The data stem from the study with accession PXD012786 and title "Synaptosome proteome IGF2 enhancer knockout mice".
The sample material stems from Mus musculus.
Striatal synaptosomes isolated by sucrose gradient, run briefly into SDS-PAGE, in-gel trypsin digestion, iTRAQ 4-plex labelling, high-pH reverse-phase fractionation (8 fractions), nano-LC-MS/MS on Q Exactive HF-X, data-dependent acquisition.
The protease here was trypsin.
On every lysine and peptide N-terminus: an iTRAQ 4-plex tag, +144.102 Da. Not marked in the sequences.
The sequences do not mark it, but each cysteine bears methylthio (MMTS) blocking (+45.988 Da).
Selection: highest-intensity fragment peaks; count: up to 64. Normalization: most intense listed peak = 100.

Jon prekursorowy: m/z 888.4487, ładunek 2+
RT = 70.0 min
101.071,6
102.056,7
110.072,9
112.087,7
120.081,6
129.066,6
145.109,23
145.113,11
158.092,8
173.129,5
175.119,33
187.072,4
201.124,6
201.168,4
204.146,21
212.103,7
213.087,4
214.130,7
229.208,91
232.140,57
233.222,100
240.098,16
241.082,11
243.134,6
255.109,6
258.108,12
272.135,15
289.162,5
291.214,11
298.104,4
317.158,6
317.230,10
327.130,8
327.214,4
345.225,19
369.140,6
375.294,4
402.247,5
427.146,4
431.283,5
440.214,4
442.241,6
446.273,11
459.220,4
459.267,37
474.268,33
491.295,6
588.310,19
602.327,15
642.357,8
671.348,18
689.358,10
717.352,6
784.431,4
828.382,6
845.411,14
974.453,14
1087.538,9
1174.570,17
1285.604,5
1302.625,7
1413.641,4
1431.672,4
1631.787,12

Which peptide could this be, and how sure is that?
  SIEQSIEQEEGLNR, probability 99%

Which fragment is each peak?
101.071 -> imm Q; 102.056 -> imm E; 112.087 -> imm R-NH3; 145.109 -> whole tag; 158.092 -> y1-NH3; 173.129 -> internal SI-CO; 175.119 -> y1; 187.072 -> internal EG; 201.124 -> internal SI; 204.146 -> a1; 232.140 -> b1; 240.098 -> internal EQ-H2O; 243.134 -> internal IE; 258.108 -> internal EQ; 272.135 -> y2-NH3; 289.162 -> y2; 317.230 -> a2; 327.214 -> b2-H2O; 345.225 -> b2; 402.247 -> y3; 442.241 -> y4-NH3; 446.273 -> a3; 459.267 -> y4; 474.268 -> b3; 588.310 -> y5; 602.327 -> b4; 671.348 -> b5-H2O; 689.358 -> b5; 717.352 -> y6; 784.431 -> b6-H2O; 828.382 -> y7-NH3; 845.411 -> y7; 974.453 -> y8; 1087.538 -> y9; 1174.570 -> y10; 1285.604 -> y11-NH3; 1302.625 -> y11; 1431.672 -> y12